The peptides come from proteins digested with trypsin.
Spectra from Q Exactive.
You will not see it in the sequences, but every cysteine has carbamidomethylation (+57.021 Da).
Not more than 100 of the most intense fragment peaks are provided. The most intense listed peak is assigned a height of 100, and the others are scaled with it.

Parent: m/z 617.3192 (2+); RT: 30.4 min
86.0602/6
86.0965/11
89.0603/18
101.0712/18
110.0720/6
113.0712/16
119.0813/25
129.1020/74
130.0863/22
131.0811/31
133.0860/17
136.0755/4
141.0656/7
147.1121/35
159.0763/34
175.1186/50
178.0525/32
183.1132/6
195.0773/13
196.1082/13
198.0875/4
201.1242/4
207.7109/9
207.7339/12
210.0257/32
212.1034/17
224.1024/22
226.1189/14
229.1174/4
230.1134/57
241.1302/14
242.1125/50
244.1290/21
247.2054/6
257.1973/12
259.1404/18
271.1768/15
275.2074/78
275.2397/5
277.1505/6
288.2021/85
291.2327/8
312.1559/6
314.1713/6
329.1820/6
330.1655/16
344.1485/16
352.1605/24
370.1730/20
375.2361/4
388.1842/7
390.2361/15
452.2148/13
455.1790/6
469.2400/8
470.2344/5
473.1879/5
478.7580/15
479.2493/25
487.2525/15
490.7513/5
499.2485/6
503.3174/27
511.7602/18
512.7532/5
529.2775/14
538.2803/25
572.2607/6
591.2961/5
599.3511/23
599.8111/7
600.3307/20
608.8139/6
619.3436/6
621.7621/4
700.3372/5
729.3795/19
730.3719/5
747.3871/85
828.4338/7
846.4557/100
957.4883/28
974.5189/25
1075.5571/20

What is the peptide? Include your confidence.
1. GTTQVEDLDKK (0.99)

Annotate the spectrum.
86.0965 immonium L/I | 101.0712 immonium Q | 129.1020 y1-18 | 130.0863 y1-17 | 131.0811 a2 | 141.0656 b2-18 | 147.1121 y1 | 159.0763 b2 | 201.1242 internal-VE-28 | 212.1034 internal-TQ-18 | 229.1174 internal-VE | 230.1134 internal-TQ | 242.1125 b3-18 | 244.1290 internal-DK | 257.1973 y2-18 | 275.2074 y2 | 329.1820 internal-TQV | 370.1730 b4-18 | 388.1842 b4 | 390.2361 y3 | 469.2400 b5-18 | 473.1879 internal-EDLD | 478.7580 y8-18^2 | 479.2493 y8-17^2 | 487.2525 b5 | 503.3174 y4 | 529.2775 y9-18^2 | 538.2803 y9^2 | 600.3307 y5-18 | 608.8139 p-17^2 | 729.3795 y6-18 | 730.3719 y6-17 | 747.3871 y6 | 828.4338 y7-18 | 846.4557 y7 | 957.4883 y8-17 | 974.5189 y8 | 1075.5571 y9

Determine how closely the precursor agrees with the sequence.
Expected m/z 617.3197; deviation -0.8 ppm.

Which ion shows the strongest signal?
The peak at m/z 846.4557 is y7: the last 7 residues (VEDLDKK), charge 1+.